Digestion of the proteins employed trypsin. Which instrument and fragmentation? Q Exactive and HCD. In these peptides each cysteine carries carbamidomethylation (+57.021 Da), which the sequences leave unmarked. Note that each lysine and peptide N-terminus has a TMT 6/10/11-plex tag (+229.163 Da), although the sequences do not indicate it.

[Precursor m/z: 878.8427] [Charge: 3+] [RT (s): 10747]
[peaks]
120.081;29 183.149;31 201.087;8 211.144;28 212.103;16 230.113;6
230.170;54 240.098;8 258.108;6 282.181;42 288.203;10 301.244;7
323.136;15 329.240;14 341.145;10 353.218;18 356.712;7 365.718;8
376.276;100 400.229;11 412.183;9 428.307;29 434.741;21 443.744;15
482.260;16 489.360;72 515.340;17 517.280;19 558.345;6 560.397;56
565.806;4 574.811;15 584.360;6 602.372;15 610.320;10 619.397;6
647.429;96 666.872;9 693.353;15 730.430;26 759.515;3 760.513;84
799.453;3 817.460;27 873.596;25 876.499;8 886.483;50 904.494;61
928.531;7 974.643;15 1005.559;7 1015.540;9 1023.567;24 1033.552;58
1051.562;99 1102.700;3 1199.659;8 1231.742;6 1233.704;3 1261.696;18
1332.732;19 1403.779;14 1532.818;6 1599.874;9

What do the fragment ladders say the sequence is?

Precursor m/z 878.8427 at 3+ works out to 2633.506 Da neutral mass.

y ions read from the C-terminal end; the starting point is water plus a proton (19.018):
y1 376.276: +357.258 = K(+229.16)
y2 489.360: +113.084 = L/I
y3 560.397: +71.037 = A
y4 647.429: +87.032 = S
y5 760.513: +113.084 = L/I
y6 873.596: +113.083 = L/I
y7 974.643: +101.047 = T
y8 1102.700: +128.057 = Q
y9 1231.742: +129.042 = E
Spacing between the final y ion and MH+: 1402.77 = a stretch that the mass alone does not identify

Take a proton (1.007) as the start and read the b series from the N-terminus:
b1 329.240: +328.233 = V with the terminal +229.16
b2 428.307: +99.067 = V
b3 515.340: +87.033 = S
b4 602.372: +87.032 = S
b5 730.430: +128.058 = Q
b6 817.460: +87.030 = S
b7 904.494: +87.034 = S
b8 1051.562: +147.068 = F
b10 1261.696: +210.134 = a gap, perhaps L/I + P
b11 1332.732: +71.036 = A
b12 1403.779: +71.047 = A
b13 1532.818: +129.039 = E

Together the steps give VVSSQSSF[gap 210.134]AAEQTLLSALK, with each open stretch written as its mass. Read L as L or I.

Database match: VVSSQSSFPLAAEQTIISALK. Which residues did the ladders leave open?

210.134 = PL (calculated 210.137)
The whole peptide comes to 2633.505 Da, against 2633.506 measured.

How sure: 99%
Explained peaks:
* 376.276 = y_1
* 1051.562 = b_8
* 647.429 = y_4
* 760.513 = y_5
* 489.360 = y_2
* 904.494 = b_7
* 1033.552 = b_8-H2O
* 560.397 = y_3
* 230.170 = cleaved tag
* 886.483 = b_7-H2O
* 282.181 = int. PLA
* 183.149 = int. PL-CO
* 120.081 = immonium F
* 428.307 = b_2
* 211.144 = int. PL
* 817.460 = b_6
* 730.430 = b_5
* 873.596 = y_6
* 1023.567 = a_8
* 1332.732 = b_11
* 353.218 = int. PLAA
* 1261.696 = b_10
* 515.340 = b_3
* 482.260 = int. PLAAE
* 212.103 = int. QT-H2O
* 974.643 = y_7
* 602.372 = b_4
* 329.240 = b_1
* 1403.779 = b_12
* 610.320 = int. PLAAEQ
* 240.098 = int. EQ-H2O
* 201.087 = int. AE
* 876.499 = a_7
* 301.244 = a_1
* 1532.818 = b_13
* 584.360 = b_4-H2O
* 258.108 = int. EQ
* 1231.742 = y_9
* 230.113 = int. QT
* 1233.704 = a_10
* 799.453 = b_6-H2O
* 1102.700 = y_8